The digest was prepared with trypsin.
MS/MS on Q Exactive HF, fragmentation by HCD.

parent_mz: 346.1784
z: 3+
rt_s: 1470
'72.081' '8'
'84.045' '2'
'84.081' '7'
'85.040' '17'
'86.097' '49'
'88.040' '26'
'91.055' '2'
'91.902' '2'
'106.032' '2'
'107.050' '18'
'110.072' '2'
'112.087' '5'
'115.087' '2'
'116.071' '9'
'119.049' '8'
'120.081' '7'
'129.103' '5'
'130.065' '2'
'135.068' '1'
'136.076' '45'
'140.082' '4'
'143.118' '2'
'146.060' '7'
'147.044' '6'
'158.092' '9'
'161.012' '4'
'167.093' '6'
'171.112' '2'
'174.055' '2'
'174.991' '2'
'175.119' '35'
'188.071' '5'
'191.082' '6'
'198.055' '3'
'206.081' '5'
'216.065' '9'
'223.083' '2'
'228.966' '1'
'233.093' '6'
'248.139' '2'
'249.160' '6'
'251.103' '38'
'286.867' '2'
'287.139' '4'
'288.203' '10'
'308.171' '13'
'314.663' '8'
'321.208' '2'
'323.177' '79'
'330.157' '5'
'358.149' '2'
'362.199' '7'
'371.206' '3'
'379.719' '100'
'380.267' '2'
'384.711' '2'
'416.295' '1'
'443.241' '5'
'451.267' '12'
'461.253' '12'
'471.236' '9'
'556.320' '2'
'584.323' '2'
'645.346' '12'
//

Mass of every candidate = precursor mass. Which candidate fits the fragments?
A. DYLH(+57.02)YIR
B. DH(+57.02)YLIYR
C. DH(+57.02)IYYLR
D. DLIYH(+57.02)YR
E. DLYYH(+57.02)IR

DYLH(+57.02)YIR, listed as A. Number of matched b and y ions: 7 for A, 3 for B, 4 for C, 2 for D and 5 for E.

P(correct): 0.90
Identified fragments: y5^2 = 379.719; y4^2 = 323.177; immonium L/I = 86.097; immonium Y = 136.076; a2 = 251.103; y1 = 175.119; a1 = 88.040; LH(+57.02) internal = 308.171; y4 = 645.346; y3 = 451.267; y6^2 = 461.253; y2 = 288.203; y1-NH3 = 158.092; YLH(+57.02) internal = 471.236; y4-NH3^2 = 314.663; H(+57.02)Y-CO internal = 330.157; immonium R-NH3 = 112.087; y5-NH3^2 = 371.206; immonium H = 110.072; H(+57.02)Y internal = 358.149; LH(+57.02)YI internal = 584.323